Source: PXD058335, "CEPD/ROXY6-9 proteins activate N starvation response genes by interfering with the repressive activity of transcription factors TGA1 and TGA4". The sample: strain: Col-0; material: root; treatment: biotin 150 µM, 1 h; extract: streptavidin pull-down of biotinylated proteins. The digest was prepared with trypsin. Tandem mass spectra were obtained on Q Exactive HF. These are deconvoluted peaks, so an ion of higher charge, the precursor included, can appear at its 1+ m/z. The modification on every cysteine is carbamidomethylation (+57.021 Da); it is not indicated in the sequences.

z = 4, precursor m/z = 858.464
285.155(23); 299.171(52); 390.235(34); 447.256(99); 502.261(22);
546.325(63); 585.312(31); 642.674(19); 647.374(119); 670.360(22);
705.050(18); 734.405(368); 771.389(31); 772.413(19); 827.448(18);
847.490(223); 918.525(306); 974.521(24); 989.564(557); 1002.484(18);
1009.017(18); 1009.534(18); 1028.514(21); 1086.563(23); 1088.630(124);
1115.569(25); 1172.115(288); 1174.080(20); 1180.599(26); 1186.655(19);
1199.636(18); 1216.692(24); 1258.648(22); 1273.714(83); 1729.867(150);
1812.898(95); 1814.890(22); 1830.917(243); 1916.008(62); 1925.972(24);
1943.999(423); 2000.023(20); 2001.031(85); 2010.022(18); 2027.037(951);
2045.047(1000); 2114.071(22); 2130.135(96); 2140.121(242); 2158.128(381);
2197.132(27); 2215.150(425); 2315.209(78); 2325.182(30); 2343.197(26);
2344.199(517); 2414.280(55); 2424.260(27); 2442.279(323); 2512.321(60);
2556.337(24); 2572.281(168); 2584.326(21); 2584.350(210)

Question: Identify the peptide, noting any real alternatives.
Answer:
* MVEEYRRPVVNLGGETLTIGQVAAISTVGGSVK | confident, 99%

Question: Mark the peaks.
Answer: 285.155 int. NLG; 299.171 int. IGQ; 390.235 y4; 447.256 y5; 546.325 y6; 647.374 y7; 734.405 y8; 772.413 b13^2+; 847.490 y9; 918.525 y10; 989.564 y11; 1088.630 y12; 1172.115 b21^2+; 1216.692 y13; 1273.714 y14; 1729.867 b15; 1812.898 b16-H2O; 1830.917 b16; 1916.008 a17; 1943.999 b17; 2027.037 b18-H2O; 2045.047 b18; 2130.135 a19; 2140.121 b19-H2O; 2158.128 b19; 2197.132 b20-H2O; 2215.150 b20; 2315.209 a21; 2325.182 b21-H2O; 2343.197 b21; 2414.280 a22; 2424.260 b22-H2O; 2442.279 b22; 2584.350 b24

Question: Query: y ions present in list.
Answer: y4, y5, y6, y7, y8, y9, y10, y11, y12, y13 and y14.

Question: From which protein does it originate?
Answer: Phenylalanine ammonia-lyase 2 (PAL2, P45724), residues 48 to 80 (other genes whose proteins hold it: 1).

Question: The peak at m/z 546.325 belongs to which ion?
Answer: The m/z 546.325 peak is y6, meaning the last 6 residues (VGGSVK), charge 1+.